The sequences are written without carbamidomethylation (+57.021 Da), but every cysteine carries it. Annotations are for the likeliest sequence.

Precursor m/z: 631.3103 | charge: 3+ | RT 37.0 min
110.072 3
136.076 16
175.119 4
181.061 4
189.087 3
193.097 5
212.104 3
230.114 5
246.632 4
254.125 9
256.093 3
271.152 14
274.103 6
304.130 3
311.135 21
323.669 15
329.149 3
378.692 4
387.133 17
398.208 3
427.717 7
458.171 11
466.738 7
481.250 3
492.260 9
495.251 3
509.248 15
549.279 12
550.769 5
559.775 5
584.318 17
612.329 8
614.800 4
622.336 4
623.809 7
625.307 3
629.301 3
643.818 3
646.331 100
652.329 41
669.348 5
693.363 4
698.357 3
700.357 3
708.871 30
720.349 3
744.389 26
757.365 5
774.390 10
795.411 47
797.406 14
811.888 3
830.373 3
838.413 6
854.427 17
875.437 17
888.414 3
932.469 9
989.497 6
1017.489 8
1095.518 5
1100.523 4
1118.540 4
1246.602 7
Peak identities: {"y1": 175.119, "y5": 584.318, "y6": 698.357, "y7": 795.411, "y7 2+": 398.208, "y8": 932.469, "y8 2+": 466.738, "y12 2+": 652.329, "y13 2+": 708.871, "y14 2+": 744.389, "y16 2+": 838.413, "b3": 274.103, "y12-NH3 2+": 643.818, "y13-NH3 2+": 700.357, "b3-H2O": 256.093, "b4-H2O": 387.133, "b5-H2O": 458.171, "a2": 189.087, "parent-H2O 3+": 625.307, "imm(H)": 110.072}
Match: Q[+0.9840]SGMALGNSLHPNPPQSR, probability 99%
Modifications: deamidation on Q1
Calculated mass: 1890.9006 Da
Precursor error: +4.4 ppm
Bond coverage: 10 of 17
Protein: Methyl-CpG-binding domain protein 5 (MBD5, Q9P267)
Location: 798-815
Species: Homo sapiens
Residues the ladder does not order: Q1-S2, G7-L10, P14-S17

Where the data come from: Sample source (organism): Homo sapiens. Note that fragmentation was by HCD.